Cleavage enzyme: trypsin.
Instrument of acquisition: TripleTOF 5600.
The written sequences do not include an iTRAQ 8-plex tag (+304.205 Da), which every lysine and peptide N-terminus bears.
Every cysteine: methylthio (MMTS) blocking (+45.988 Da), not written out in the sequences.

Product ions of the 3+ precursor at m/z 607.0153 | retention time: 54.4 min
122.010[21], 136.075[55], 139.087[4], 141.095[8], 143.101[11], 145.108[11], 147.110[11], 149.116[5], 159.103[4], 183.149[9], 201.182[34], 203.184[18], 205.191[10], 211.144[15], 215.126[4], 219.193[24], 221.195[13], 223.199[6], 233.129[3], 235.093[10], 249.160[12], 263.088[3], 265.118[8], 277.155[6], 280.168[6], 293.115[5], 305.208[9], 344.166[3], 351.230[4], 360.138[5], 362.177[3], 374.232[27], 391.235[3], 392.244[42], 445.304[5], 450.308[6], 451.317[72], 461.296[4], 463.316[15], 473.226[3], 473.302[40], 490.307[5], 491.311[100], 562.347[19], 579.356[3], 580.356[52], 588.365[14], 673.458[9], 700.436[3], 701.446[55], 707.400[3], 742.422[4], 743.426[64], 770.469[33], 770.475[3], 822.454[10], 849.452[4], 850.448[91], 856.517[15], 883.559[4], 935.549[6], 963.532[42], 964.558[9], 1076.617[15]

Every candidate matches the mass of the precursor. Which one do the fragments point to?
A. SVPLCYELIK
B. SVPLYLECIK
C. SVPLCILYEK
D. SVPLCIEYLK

SVPLCILYEK, option C.

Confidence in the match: 99%
Fragment ions:
| m/z | ion |
|---|---|
| 451.32 | y1 |
| 580.36 | y2 |
| 743.43 | y3 |
| 856.52 | y4 |
| 392.24 | b1 |
| 491.31 | b2 |
| 588.37 | b3 |
| 701.45 | b4 |
| 850.45 | b5 |
| 963.53 | b6 |
| 1076.62 | b7 |
| 562.35 | y2-H2O |
| 473.30 | b2-H2O |
| 463.32 | a2 |
| 673.46 | a4 |
| 822.45 | a5 |
| 183.15 | int. PL-CO |
| 211.14 | int. PL |
| 235.09 | int. LC-CO |
| 249.16 | int. LY-CO |
| 263.09 | int. LC |
| 265.12 | int. YE-CO |
| 277.16 | int. LY |
| 293.12 | int. YE |
| 360.14 | int. PLC |
| 473.23 | int. PLCI |
| 136.08 | immonium Y |